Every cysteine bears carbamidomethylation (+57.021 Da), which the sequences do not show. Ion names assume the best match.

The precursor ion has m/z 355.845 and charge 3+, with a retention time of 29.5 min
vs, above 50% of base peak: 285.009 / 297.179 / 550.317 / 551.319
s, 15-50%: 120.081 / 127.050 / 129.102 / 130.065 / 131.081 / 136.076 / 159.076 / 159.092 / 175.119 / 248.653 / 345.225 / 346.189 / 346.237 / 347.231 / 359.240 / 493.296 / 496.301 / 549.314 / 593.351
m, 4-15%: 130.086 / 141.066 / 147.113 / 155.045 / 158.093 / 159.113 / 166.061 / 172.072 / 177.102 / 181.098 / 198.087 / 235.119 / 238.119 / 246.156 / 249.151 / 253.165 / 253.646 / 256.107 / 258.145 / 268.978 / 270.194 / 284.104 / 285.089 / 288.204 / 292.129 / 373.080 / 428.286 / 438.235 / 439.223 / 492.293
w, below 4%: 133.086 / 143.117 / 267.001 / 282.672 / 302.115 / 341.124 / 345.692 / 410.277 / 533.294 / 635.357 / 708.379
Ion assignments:
mz,ion
175.119,y1 +R
246.156,y2 +A
359.240,y3 +L
496.301,y4 +H
248.653,y4(2+)
593.351,y5 +P
297.179,y5(2+)
708.379,y6 +D
172.072,b2 +GN
158.093,y1-NH3
345.692,y6-H2O(2+)
439.223,y7-NH3(2+)
155.045,b2-NH3
341.124,b3-NH3
159.092,immonium W
Proposed sequence: GNWDPHLAR (very strong)
Share of listed intensity explained: 25%
Cleavages seen: 7 of 8
From protein: ferroxidase (f5, A0A8C4P120)
Protein's organism: Dicentrarchus labrax
Order not fixed by the main ion series: G1-N2

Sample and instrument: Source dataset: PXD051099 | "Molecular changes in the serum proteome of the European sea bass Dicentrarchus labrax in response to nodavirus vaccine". Sample species: Dicentrarchus labrax. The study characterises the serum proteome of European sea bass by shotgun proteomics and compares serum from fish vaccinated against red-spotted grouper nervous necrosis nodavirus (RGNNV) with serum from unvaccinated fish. Experimental condition: material: blood serum. The digesting enzyme was trypsin. Instrument: Orbitrap Exploris 480.